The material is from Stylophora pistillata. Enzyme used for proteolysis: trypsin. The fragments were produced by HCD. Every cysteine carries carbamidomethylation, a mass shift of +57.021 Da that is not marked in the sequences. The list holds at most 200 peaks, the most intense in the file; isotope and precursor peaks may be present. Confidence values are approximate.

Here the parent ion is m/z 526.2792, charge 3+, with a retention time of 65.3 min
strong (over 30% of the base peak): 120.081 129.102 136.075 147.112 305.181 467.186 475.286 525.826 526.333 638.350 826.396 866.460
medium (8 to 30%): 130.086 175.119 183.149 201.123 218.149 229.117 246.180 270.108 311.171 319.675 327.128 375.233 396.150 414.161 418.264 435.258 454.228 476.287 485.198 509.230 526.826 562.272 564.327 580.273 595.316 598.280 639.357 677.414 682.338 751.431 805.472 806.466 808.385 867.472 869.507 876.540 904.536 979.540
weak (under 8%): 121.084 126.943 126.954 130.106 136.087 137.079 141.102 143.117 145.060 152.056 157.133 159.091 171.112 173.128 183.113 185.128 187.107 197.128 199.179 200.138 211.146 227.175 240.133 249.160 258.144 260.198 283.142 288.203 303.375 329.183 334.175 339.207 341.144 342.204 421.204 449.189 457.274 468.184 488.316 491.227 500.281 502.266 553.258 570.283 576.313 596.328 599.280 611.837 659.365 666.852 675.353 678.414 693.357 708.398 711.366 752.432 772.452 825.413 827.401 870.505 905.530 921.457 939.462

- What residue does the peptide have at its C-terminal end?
  That is lysine (K).

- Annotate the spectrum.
  475.29 y5, 136.08 immonium Y, 638.35 y6, 129.10 y1-H2O, 866.46 y8, 305.18 y3, 147.11 y1, 826.40 b9, 467.19 b6-H2O, 396.15 b5-H2O, 598.28 b7, 580.27 b7-H2O, 201.12 y2-NH3, 130.09 y1-NH3, 751.43 y7, 639.36 y6 13C, 229.12 internal LD, 414.16 b5, 270.11 internal PGD, 485.20 b6, 218.15 y2, 476.29 y5 13C, 454.23 internal PGDAL, 418.26 y4, 319.68 y6²⁺, 327.13 internal GPGD, 979.54 y9, 808.39 b9-H2O, 157.13 internal AL-CO, 752.43 y7 13C, 199.18 internal LL-CO, 341.14 internal PGDA, 143.12 internal GI-CO, 185.13 internal AL, 711.37 b8, 171.11 internal GI, 827.40 b9 13C, 227.18 internal LL, 145.06 b2, 258.14 internal GIS, 570.28 a7, 921.46 b10-H2O, 342.20 internal LLD, 693.36 b8-H2O, 599.28 b7 13C, 200.14 y2-H2O, 137.08 immonium Y 13C, 457.27 y5-H2O, 240.13 internal GIS-H2O, 334.18 internal LYG, 329.18 internal GISA, 421.20 internal YGIS, 130.11 y1-H2O 13C

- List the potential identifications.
  SGPGDALLDLYGISAK (confidence 99%)

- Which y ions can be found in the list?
  y1, y2, y3, y4, y5, y6, y7, y8 and y9.

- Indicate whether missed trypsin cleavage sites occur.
  No missed sites.